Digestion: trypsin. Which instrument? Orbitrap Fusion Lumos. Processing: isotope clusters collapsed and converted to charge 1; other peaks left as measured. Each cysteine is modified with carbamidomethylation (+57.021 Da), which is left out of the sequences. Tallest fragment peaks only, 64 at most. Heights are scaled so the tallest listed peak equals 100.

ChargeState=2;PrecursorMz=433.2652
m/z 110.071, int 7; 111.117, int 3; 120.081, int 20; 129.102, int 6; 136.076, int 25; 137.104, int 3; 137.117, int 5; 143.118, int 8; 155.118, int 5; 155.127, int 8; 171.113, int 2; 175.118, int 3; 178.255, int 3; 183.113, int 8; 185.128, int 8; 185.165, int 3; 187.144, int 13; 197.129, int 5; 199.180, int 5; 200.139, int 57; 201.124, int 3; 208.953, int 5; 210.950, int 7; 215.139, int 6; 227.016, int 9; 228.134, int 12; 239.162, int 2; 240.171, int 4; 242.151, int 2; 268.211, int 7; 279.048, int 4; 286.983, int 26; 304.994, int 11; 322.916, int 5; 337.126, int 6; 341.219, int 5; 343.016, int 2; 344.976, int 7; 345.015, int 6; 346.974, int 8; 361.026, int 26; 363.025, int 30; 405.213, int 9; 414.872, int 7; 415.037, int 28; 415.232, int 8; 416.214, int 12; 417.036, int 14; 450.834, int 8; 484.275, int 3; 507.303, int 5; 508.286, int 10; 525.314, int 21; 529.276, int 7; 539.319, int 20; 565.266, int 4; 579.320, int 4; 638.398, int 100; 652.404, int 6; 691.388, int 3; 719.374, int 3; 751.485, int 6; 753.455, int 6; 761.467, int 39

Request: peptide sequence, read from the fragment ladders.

Precursor neutral mass is 864.516 Da (m/z 433.2652, charge state 2+).

y ions in order from the C-terminus, measured from water plus a proton (19.018):
y1 155.127: +136.109 = K(+8.01)
y2 268.211: +113.084 = L/I
y4 525.314: +257.103 = possibly A + W, or C(+57.02) + P, or E + Q (order not shown)
y5 638.398: +113.084 = L/I
y6 751.485: +113.087 = L/I
What remains between the final y ion and the whole peptide (MH+)? 114.04 = N

Stepping through the b ions from the N-terminus, beginning from a proton (1.007):
b2 228.134: +227.127 = possibly A + R, or L/I + N, or Q + V (order not shown)
b3 341.219: +113.085 = L/I

That gives NLL[257.103 Da]LK[Label:13C(6)15N(2)]; these steps do not settle the rest. Leu and Ile weigh the same, so both are written L.

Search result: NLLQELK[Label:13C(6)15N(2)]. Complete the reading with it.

QE accounts for the 257.103 gap (calc. 257.101).
Total: 864.516 Da calculated, 864.516 Da from the precursor.

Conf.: 0.98
Fragment ions:
155.13,y1
268.21,y2
525.31,y4
638.40,y5
751.49,y6
228.13,b2
341.22,b3
137.12,y1-H2O
507.30,y4-H2O
508.29,y4-NH3
200.14,a2
484.28,internal LLQE